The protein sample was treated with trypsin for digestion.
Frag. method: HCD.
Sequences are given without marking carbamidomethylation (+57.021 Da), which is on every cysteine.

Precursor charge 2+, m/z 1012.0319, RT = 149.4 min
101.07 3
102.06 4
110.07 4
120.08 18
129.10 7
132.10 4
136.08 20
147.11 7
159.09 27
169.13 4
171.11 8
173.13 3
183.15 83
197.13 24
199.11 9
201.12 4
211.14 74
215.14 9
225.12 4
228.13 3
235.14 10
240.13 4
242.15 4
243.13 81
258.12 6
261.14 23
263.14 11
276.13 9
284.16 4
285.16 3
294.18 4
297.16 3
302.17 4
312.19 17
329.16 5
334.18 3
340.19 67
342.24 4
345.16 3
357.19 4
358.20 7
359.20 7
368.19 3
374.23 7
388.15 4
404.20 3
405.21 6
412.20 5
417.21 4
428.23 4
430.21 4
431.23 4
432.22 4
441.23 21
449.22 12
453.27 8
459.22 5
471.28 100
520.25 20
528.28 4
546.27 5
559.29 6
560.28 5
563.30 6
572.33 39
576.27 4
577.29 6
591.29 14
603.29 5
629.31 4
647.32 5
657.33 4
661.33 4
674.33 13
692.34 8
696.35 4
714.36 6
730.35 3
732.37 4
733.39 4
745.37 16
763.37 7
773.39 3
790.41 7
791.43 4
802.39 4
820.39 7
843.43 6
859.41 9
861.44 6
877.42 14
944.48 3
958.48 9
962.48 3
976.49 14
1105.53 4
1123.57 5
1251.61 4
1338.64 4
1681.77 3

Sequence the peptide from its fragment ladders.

With m/z 1012.0319 and charge 2+, the precursor has a neutral mass of 2022.049 Da.

y series from the C-terminal end, starting value H2O + H+ (19.018):
y1 132.10: +113.08 = L/I
y2 261.14: +129.04 = E
y3 374.23: +113.09 = L/I
y4 471.28: +97.05 = P
y5 572.33: +101.05 = T
Remainder from the last y ion to MH+: 1450.73 = a gap of unknown composition

b series (read from the N-terminus; start 1.007, a proton):
b2 263.14: +262.13 = possibly V + Y (order not shown)
b3 449.22: +186.08 = W
b4 520.25: +71.03 = A
b5 591.29: +71.04 = A
b6 692.34: +101.05 = T
b7 763.37: +71.03 = A
b8 820.39: +57.02 = G
b9 877.42: +57.03 = G
b10 976.49: +99.07 = V
b11 1123.57: +147.08 = F
b12 1251.61: +128.04 = Q
b13 1338.64: +87.03 = S

b 1338.64 plus y 572.33 differs from the neutral mass plus two protons by 113.09 = L/I

From these steps alone: (262.13 Da)WAATAGGVFQSLTPLEL. Leu and Ile weigh the same, so both are written L.

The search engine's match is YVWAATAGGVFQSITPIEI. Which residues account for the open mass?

262.13: YV, 262.132 by calculation
Calculated mass 2022.046 Da; observed 2022.049 Da.

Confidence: 99%
What each peak is: 132.10 is y1 | 261.14 is y2 | 374.23 is y3 | 471.28 is y4 | 572.33 is y5 | 263.14 is b2 | 449.22 is b3 | 520.25 is b4 | 591.29 is b5 | 692.34 is b6 | 763.37 is b7 | 820.39 is b8 | 877.42 is b9 | 976.49 is b10 | 1123.57 is b11 | 1251.61 is b12 | 1338.64 is b13 | 243.13 is y2-H2O | 453.27 is y4-H2O | 674.33 is b6-H2O | 745.37 is b7-H2O | 802.39 is b8-H2O | 859.41 is b9-H2O | 958.48 is b10-H2O | 1105.53 is b11-H2O | 235.14 is a2 | 563.30 is a5 | 171.11 is int(TP-CO) | 173.13 is int(SI-CO) | 183.15 is int(PI-CO) | 197.13 is int(IT-H2O) | 199.11 is int(TP) | 201.12 is int(SI) | 211.14 is int(PI) | 215.14 is int(IT) | 258.12 is int(WA) | 276.13 is int(FQ) | 284.16 is int(SIT-H2O) | 285.16 is int(AGGV) | 294.18 is int(ITP-H2O) | 302.17 is int(SIT) | 312.19 is int(ITP) | 340.19 is int(PIE) | 357.19 is int(VWA) | 428.23 is int(VWAA) | 430.21 is int(WAAT) | 432.22 is int(GVFQ) | 441.23 is int(TPIE) | 101.07 is Imm-Q | 102.06 is Imm-E | 120.08 is Imm-F | 136.08 is Imm-Y | 159.09 is Imm-W